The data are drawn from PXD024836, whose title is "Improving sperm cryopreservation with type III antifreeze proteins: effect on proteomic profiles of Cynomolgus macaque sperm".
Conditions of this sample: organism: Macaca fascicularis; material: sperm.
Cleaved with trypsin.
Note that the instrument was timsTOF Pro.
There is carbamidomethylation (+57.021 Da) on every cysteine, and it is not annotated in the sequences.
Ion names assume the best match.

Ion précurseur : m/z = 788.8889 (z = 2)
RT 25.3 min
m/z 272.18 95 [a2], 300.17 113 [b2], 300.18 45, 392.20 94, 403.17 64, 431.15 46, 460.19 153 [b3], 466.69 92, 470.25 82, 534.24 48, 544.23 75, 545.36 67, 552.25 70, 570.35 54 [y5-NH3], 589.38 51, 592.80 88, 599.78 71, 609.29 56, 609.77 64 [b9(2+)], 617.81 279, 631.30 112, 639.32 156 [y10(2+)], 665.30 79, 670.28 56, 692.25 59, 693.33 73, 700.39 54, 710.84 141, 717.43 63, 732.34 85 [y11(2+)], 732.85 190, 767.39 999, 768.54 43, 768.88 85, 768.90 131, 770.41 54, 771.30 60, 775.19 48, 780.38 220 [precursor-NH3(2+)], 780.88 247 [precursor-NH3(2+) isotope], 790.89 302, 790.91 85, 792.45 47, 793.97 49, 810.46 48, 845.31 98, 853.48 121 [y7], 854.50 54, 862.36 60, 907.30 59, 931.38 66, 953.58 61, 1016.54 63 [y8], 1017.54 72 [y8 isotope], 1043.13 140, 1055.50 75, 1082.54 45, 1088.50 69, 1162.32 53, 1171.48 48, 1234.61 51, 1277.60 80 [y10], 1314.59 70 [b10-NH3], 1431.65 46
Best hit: LWCTYHEK(carb)GLVK
Confidence: long shot, 35%
Neutral mass: 1575.763 Da